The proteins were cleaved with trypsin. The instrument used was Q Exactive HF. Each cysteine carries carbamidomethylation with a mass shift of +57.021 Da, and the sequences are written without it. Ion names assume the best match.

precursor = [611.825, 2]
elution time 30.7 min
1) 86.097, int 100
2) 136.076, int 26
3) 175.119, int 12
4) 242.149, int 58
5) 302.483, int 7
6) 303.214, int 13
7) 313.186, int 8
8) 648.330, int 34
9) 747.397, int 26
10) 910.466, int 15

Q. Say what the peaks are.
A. 303.21 [y2]; 648.33 [y5]; 747.40 [y6]; 910.47 [y7]; 242.15 [b3]; 313.19 [b4]; 86.10 [L/I immonium]; 136.08 [Y immonium]

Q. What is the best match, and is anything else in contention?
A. AGLAYVTEDRK [very strong, 99%]

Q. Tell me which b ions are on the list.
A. b3 and b4.

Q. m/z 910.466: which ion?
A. Peak at m/z 910.466, assigned y7: the last 7 residues (YVTEDRK), charge 1+.